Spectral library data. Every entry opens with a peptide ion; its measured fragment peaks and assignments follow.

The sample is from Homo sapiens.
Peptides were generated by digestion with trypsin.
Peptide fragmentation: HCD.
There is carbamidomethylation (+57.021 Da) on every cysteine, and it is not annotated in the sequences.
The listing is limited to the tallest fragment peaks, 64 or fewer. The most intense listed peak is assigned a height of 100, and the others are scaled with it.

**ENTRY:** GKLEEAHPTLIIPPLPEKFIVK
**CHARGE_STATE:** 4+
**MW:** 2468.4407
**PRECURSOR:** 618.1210
ProductMz|Relative|Annotation
120.081|7|imm. F
129.103|30|y(1)-H2O
130.087|5|y(1)-NH3
143.119|15|
147.113|8|y(1)
159.092|5|
171.113|8|PT-CO internal
186.124|15|b(2)
199.108|4|PT internal
228.135|4|
235.108|12|
263.104|17|
294.953|6|
308.198|12|IPP internal
315.043|7|
355.198|7|PEK internal
376.187|11|
425.277|5|PTLI internal
430.768|35|y(7)^2+
482.249|5|b(9)^2+
496.994|6|
497.312|4|
502.266|7|PEKF internal
529.787|9|b(10)-H2O^2+
530.290|10|b(10)-H2O^2+ isotope
538.363|4|PTLII internal
538.793|19|b(10)^2+
560.339|5|
569.364|5|
581.337|12|
584.362|51|y(10)^2+
586.330|5|b(11)-H2O^2+
595.335|65|b(11)^2+
608.351|5|
615.353|8|PEKFI internal
634.430|5|y(5)
637.881|10|
642.871|4|b(12)-H2O^2+
643.367|5|b(12)-NH3^2+
651.877|100|b(12)^2+
700.418|8|
700.905|4|
714.420|14|PEKFIV internal
744.399|4|
749.429|5|
762.105|5|
763.471|5|y(6)
765.390|18|b(7)
767.750|11|
787.471|17|
805.473|4|b(15)^2+
813.414|4|
858.508|17|
860.527|84|y(7)
891.459|5|
973.606|6|y(8)
1004.543|14|
1024.562|6|
1070.661|15|y(9)
1078.578|5|
1117.625|9|
1167.718|15|y(10)
1189.663|11|b(11)
1302.747|11|b(12)
How sure: confident, 99%

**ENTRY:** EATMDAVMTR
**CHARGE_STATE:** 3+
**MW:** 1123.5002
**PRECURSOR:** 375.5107
ProductMz|Relative|Annotation
112.088|5|imm. R-NH3
120.082|6|
129.103|16|
130.087|10|
136.077|20|
143.119|8|
147.114|17|
155.083|9|
157.098|8|
173.094|9|a(2)
175.120|19|y(1)
182.101|8|
183.078|8|b(2)-H2O
185.166|21|
201.088|7|b(2)
204.136|7|
205.102|9|TM-CO internal
227.117|14|
228.136|5|
233.097|8|TM internal
241.131|8|
244.142|12|
244.638|6|y(4)-H2O^2+
247.077|9|MD internal
249.161|7|
258.158|50|y(2)-H2O
276.168|8|y(2)
284.011|38|
284.126|19|b(3)-H2O
289.009|6|
302.137|7|b(3)
310.178|12|
313.027|29|
318.114|6|MDA internal
321.158|15|
325.687|5|
328.147|10|
329.232|6|
339.170|18|
348.124|27|TMD internal
357.070|15|
357.225|9|
359.069|19|
372.174|15|
389.199|99|y(3)-H2O
397.158|7|
407.210|100|y(3)
415.166|8|b(4)-H2O
419.163|6|ATMD internal
470.190|7|
472.290|12|
486.273|17|
488.268|23|y(4)-H2O
503.297|7|
506.280|16|y(4)
512.183|15|
530.196|16|b(5)-H2O
537.307|16|
548.207|7|b(5)
577.318|5|y(5)
601.234|8|b(6)-H2O
614.329|15|
636.369|12|
674.334|7|y(6)-H2O
How sure: confident, 99%

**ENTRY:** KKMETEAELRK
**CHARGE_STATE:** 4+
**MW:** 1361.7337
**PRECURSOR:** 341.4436
ProductMz|Relative|Annotation
129.103|24|b(2)^2+
130.051|10|
130.087|15|y(1)-NH3
140.072|6|
147.114|15|y(1)
155.083|11|
162.109|9|
173.094|15|EA-CO internal
175.120|8|
181.117|9|
183.078|8|EA-H2O internal
185.093|10|
201.089|13|EA internal
203.104|21|ET-CO internal
203.628|11|
208.654|53|y(3)^2+
213.089|9|ET-H2O internal
231.099|18|ET internal
236.635|12|
240.172|14|b(2)-NH3
253.168|12|
264.171|21|y(4)-H2O^2+
270.195|7|LR internal
278.154|7|
286.189|9|y(2)-NH3
287.160|11|
288.205|26|
290.684|7|
292.151|10|
303.216|27|y(2)
306.183|8|
308.695|50|y(5)^2+
323.210|8|
328.181|17|
328.432|15|
332.684|53|
332.935|30|
337.187|100|parent-NH3^4+
337.437|62|parent-NH3^4+ isotope
355.206|7|
356.674|6|
364.211|70|y(6)-H2O^2+
371.214|9|b(3)-NH3
373.216|16|y(6)^2+
399.230|8|
399.284|7|
400.544|13|
406.220|6|b(10)^3+
406.549|18|
412.224|12|y(10)^3+
416.301|59|y(3)
417.184|7|
417.248|9|
423.741|24|y(7)^2+
470.275|9|AELR internal
479.257|11|y(8)-H2O^2+
488.286|17|
527.335|11|y(4)-H2O
545.345|36|y(4)
553.784|8|y(9)^2+
599.315|8|
616.383|41|y(5)
617.396|10|
745.426|8|y(6)
How sure: confident, 99%